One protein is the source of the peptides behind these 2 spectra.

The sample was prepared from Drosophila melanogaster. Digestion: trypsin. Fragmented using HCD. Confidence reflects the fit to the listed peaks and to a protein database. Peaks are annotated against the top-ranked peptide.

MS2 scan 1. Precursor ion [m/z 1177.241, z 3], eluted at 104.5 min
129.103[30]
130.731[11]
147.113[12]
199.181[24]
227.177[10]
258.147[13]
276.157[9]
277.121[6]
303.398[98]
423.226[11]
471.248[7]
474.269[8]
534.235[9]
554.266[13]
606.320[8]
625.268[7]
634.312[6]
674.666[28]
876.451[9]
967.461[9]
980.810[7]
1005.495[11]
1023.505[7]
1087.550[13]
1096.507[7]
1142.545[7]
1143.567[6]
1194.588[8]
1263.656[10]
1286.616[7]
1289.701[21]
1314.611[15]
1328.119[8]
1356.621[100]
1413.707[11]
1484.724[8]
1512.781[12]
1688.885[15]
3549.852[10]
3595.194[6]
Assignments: 129.103 (y1-18) | 147.113 (y1) | 199.181 (a2) | 227.177 (b2) | 258.147 (y2-18) | 276.157 (y2) | 277.121 (internal-FE) | 423.226 (y3) | 471.248 (b4) | 554.266 (y4) | 606.320 (a5) | 634.312 (b5) | 876.451 (b7) | 967.461 (y8) | 1005.495 (b8) | 1023.505 (b18(2+)) | 1087.550 (b19(2+)) | 1096.507 (y9) | 1142.545 (b9) | 1194.588 (y21(2+)) | 1356.621 (y11) | 1413.707 (b12) | 1484.724 (y12) | 1512.781 (b13)
Suggested sequence: LLEDYKNEHGTIVGYQNAKPYEGENLMFEK
Chance of being right: 99%

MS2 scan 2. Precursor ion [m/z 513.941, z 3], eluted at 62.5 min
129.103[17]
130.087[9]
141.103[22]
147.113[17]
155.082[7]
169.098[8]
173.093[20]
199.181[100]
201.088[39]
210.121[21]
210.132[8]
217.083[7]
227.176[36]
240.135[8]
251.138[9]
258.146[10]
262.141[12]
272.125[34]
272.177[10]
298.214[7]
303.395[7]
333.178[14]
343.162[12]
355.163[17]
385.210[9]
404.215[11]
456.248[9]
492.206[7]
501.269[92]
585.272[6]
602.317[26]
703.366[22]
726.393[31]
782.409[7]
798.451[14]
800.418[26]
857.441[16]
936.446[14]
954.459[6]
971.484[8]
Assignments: 129.103 (y1-18) | 130.087 (y1-17) | 141.103 (internal-PA-28) | 147.113 (y1) | 155.082 (internal-GP) | 169.098 (internal-PA) | 173.093 (internal-AE-28) | 199.181 (a2) | 201.088 (internal-AE) | 227.176 (b2) | 240.135 (internal-PAA) | 251.138 (y5(2+)) | 262.141 (y2) | 272.125 (internal-AEA) | 298.214 (b3) | 333.178 (y3) | 343.162 (internal-AEAA) | 355.163 (internal-PAAD) | 385.210 (internal-IAEA) | 404.215 (y4) | 501.269 (y5) | 602.317 (y6) | 703.366 (y7) | 782.409 (y8-18) | 800.418 (y8) | 857.441 (y9) | 954.459 (y10-17) | 971.484 (y10)
Suggested sequence: IIAEAANGPTTPAADK
Chance of being right: 99%

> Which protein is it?
Glutamate dehydrogenase, mitochondrial (Gdh, P54385).

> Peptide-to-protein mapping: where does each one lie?
LLEDYKNEHGTIVGYQNAKPYEGENLMFEK (338-367), IIAEAANGPTTPAADK (392-407).

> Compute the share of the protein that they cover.
Together they cover 46 out of 562 residues (8%).